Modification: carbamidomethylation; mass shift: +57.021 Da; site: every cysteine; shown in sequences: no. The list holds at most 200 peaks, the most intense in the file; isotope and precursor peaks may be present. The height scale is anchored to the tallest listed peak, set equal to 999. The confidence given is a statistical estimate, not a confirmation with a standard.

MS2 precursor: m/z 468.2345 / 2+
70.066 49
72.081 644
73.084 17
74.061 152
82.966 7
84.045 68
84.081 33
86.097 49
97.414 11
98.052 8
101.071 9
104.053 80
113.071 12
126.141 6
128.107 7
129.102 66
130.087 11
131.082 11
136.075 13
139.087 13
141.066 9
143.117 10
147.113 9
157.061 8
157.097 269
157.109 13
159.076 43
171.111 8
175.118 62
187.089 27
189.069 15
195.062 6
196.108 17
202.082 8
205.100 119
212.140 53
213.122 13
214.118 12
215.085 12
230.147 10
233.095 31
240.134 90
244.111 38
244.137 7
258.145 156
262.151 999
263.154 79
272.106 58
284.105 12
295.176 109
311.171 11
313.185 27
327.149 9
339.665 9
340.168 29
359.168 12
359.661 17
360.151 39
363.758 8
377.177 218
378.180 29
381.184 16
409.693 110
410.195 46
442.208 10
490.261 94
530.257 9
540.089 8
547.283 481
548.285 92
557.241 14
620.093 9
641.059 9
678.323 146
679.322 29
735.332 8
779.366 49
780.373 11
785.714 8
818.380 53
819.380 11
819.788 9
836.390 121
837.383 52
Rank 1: VGTMGIN[Deamidated]SR [secure, 99%]
PTMs: deamidation on N7
Formula: C37H66N12O14S
Monoisotopic mass: 934.4542 Da
Precursor error: +0.2 ppm
Share of listed intensity explained: 85%
Cleavages seen: 8 of 8
Order not fixed by the main ion series: none
Peak labels:
| m/z | ion |
|---|---|
| 72.08 | immonium V |
| 73.08 | immonium V M+1 |
| 74.06 | immonium T |
| 86.10 | immonium L/I |
| 104.05 | immonium M |
| 129.10 | a2 |
| 131.08 | int GT-CO |
| 139.09 | b2-H2O |
| 141.07 | int GT-H2O |
| 143.12 | int GI-CO |
| 157.10 | b2 |
| 157.11 | y1-H2O |
| 159.08 | int GT |
| 171.11 | int GI |
| 175.12 | y1 |
| 189.07 | int MG |
| 205.10 | int TM-CO |
| 215.09 | int TM-H2O |
| 230.15 | a3 |
| 233.10 | int TM |
| 240.13 | b3-H2O |
| 244.14 | y2-H2O |
| 258.15 | b3 |
| 262.15 | y2 |
| 263.15 | y2 M+1 |
| 339.67 | y6^2 |
| 359.17 | y3-H2O |
| 360.15 | y3-NH3 |
| 377.18 | y3 |
| 378.18 | y3 M+1 |
| 381.18 | y7-H2O^2 |
| 409.69 | y8-H2O^2 |
| 410.20 | y8-H2O^2 M+1 |
| 490.26 | y4 |
| 530.26 | y5-NH3 |
| 547.28 | y5 |
| 548.29 | y5 M+1 |
| 678.32 | y6 |
| 679.32 | y6 M+1 |
| 779.37 | y7 |
| 780.37 | y7 M+1 |
| 818.38 | y8-H2O |
| 819.38 | y8-H2O M+1 |
| 836.39 | y8 |
| 837.38 | y8 M+1 |

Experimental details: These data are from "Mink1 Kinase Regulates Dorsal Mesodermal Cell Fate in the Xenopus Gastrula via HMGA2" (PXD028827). The sample under study is from Xenopus tropicalis. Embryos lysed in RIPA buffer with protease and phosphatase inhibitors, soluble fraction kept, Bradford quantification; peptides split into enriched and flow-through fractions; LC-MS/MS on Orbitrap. Conditions of this sample: material: whole embryo lysate, soluble fraction; genotype: mink1 crispant; treatment: Cas9 with mink1 sgRNA injection; time: stage 12. Recorded on LTQ Orbitrap Elite.